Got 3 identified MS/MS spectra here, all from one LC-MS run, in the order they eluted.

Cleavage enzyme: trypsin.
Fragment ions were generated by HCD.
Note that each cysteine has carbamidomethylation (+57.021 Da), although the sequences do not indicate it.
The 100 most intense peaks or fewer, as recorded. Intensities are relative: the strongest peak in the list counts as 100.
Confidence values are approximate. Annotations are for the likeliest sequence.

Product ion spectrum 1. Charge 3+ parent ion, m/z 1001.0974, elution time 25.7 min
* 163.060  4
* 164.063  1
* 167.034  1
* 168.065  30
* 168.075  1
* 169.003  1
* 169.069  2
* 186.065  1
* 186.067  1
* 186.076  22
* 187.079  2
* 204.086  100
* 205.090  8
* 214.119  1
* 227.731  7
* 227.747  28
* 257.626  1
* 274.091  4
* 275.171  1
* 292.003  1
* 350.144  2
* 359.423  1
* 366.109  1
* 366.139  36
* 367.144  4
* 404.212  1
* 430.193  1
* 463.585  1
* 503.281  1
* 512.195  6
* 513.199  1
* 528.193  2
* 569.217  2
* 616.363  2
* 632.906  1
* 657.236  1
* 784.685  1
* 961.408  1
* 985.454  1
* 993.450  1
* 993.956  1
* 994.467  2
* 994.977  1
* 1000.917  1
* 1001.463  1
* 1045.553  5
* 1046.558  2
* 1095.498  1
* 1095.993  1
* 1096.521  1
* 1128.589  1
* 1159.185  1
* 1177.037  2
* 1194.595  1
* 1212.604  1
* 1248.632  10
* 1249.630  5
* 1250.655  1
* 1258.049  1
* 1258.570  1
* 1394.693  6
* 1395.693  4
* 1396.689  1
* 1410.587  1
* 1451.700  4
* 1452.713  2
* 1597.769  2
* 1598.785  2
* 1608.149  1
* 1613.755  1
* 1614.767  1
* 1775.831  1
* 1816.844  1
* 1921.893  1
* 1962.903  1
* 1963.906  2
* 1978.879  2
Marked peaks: y4 = 404.212 | y6 +LV = 616.363 | ox HexNAc-2H2O = 168.065 | ox HexNAc-H2O = 186.076 | ox HexNAc = 204.086 | ox HexHexNAc = 366.139 | ox HexHexNAcFuc = 512.195 | ox Hex2HexNAc = 528.193 | Y0 = 1045.553 | Y1 = 1248.632 | Y1+Fuc = 1394.693 | Y2 = 1451.700 | Y2+Fuc = 1597.769 | Y3 = 1613.755 | ox HexNAc-2H2O iso1 = 169.069 | ox HexNAc-H2O iso1 = 187.079 | ox HexNAc iso1 = 205.090 | ox HexHexNAc iso1 = 367.144 | ox HexHexNAcFuc iso1 = 513.199 | Y0 iso1 = 1046.558 | Y1 iso1 = 1249.630 | Y1+Fuc iso1 = 1395.693 | Y1+Fuc iso2 = 1396.689 | Y2 iso1 = 1452.713 | Y2+Fuc iso1 = 1598.785 | Y3 iso1 = 1614.767
Suggested sequence: NVTDLVEGAK, glycosylated (about 1956 Da of glycan, composition uncertain), probability 90%
Observed mass: 3000.270 Da

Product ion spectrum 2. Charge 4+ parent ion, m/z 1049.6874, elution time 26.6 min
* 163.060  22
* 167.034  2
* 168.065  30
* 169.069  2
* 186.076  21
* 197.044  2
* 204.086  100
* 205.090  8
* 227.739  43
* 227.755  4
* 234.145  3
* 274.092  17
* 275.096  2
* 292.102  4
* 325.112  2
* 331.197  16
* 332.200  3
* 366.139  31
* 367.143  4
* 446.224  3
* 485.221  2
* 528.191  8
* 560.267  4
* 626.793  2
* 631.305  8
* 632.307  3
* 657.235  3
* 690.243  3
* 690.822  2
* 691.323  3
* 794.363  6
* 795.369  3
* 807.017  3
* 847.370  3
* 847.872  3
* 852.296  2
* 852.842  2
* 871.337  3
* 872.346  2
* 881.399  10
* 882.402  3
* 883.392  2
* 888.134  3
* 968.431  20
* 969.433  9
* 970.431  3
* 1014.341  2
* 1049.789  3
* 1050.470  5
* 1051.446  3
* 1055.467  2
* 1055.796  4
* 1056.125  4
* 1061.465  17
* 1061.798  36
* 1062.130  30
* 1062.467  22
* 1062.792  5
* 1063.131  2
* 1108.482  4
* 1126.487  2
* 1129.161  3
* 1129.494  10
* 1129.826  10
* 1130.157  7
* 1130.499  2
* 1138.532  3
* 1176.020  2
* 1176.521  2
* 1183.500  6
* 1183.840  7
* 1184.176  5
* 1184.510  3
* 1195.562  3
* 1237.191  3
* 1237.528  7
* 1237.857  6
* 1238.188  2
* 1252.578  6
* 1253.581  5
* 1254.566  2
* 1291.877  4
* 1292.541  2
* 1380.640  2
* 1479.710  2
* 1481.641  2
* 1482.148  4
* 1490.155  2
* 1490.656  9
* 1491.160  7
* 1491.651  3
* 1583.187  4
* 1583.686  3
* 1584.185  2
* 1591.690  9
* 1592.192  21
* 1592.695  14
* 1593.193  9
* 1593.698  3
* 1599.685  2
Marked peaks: y2 +SK = 234.145 | y3 +P = 331.197 | y4 +D = 446.224 | y5 +N = 560.267 | y6 +A = 631.305 | y7 +Y = 794.363 | y8 +S = 881.399 | y9 +S = 968.431 | y12 +GGI = 1195.562 | y13 +G = 1252.578 | y13(2+) = 626.793 | y14 +Q = 1380.640 | y14(2+) = 690.822 | y15 +V = 1479.710 | b15 = 1599.685 | ox HexNAc-2H2O = 168.065 | ox HexNAc-H2O = 186.076 | ox HexNAc = 204.086 | ox HexHexNAc = 366.139 | ox Hex2HexNAc = 528.191 | Y1(3+) = 1061.465 | Y2(3+) = 1129.161 | Y4(3+) = 1237.191 | Y0(2+) = 1490.155 | Y1(2+) = 1591.690 | ox HexNAc-2H2O iso1 = 169.069 | ox HexNAc iso1 = 205.090 | y3 iso1 = 332.200 | ox HexHexNAc iso1 = 367.143 | y6 iso1 = 632.307 | y14(2+) iso1 = 691.323 | y7 iso1 = 795.369 | y8 iso1 = 882.402 | y9 iso1 = 969.433 | y9 iso2 = 970.431 | Y1(3+) iso1 = 1061.798 | Y1(3+) iso2 = 1062.130 | Y1(3+) iso3 = 1062.467 | Y2(3+) iso1 = 1129.494 | Y2(3+) iso2 = 1129.826 | Y2(3+) iso3 = 1130.157 | Y4(3+) iso1 = 1237.528 | Y4(3+) iso2 = 1237.857 | Y4(3+) iso3 = 1238.188 | y13 iso1 = 1253.581 | Y1(2+) iso1 = 1592.192 | Y1(2+) iso2 = 1592.695 | Y1(2+) iso3 = 1593.193
Suggested sequence: ENDTGIVGQHSSCDVQGGGISSYANDPSK with an N-glycan of about 1216 Da, composition not settled, probability 90%
Observed mass: 4194.720 Da

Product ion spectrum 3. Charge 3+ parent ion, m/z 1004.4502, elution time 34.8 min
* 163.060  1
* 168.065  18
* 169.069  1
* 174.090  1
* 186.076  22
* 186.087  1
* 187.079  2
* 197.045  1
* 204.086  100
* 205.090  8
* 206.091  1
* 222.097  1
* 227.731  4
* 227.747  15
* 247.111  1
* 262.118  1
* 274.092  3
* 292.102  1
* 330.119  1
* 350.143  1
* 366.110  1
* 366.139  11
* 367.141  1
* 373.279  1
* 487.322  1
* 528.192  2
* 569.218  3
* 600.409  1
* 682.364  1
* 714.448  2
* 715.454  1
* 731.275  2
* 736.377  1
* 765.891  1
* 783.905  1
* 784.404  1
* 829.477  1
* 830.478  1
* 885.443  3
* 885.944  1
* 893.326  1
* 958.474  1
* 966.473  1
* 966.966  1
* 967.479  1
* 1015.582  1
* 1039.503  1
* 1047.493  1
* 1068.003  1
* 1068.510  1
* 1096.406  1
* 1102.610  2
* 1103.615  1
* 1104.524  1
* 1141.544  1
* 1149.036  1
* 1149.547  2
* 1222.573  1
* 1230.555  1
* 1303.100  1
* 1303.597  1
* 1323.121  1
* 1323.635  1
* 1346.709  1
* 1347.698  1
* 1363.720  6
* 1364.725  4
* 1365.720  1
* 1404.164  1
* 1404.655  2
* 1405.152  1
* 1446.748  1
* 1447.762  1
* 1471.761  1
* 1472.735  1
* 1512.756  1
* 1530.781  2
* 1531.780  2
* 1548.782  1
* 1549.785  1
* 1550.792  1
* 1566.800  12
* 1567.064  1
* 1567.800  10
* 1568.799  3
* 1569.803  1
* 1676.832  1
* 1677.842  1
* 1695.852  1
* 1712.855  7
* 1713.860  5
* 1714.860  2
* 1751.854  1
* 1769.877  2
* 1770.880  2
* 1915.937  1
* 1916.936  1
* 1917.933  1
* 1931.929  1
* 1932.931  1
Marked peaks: y6 = 714.448 | y7 +D = 829.477 | y10 +SSV = 1102.610 | ox HexNAc-2H2O = 168.065 | ox HexNAc-H2O = 186.076 | ox HexNAc = 204.086 | ox HexHexNAc = 366.139 | ox Hex2HexNAc = 528.192 | Y2(2+) = 885.443 | Y2+Fuc(2+) = 958.474 | Y0 = 1363.720 | Y1 = 1566.800 | Y1+Fuc = 1712.855 | Y2 = 1769.877 | Y2+Fuc = 1915.937 | ox HexNAc-2H2O iso1 = 169.069 | ox HexNAc-H2O iso1 = 187.079 | ox HexNAc iso1 = 205.090 | ox HexNAc iso2 = 206.091 | ox HexHexNAc iso1 = 367.141 | y6 iso1 = 715.454 | y7 iso1 = 830.478 | Y2(2+) iso1 = 885.944 | y10 iso1 = 1103.615 | Y0 iso1 = 1364.725 | Y0 iso2 = 1365.720 | Y1 iso1 = 1567.800 | Y1 iso2 = 1568.799 | Y1 iso3 = 1569.803 | Y1+Fuc iso1 = 1713.860 | Y1+Fuc iso2 = 1714.860 | Y2 iso1 = 1770.880 | Y2+Fuc iso1 = 1916.936 | Y2+Fuc iso2 = 1917.933
Suggested sequence: N[+1647.6132]FSSVDNLNLLK, probability 90%
Modifications: an N-glycan of composition HexNAc5Hex3Fuc1 on N1
Molecular formula: C124H203N21O64
Bonds covered: 3 of 11
Observed mass: 3010.329 Da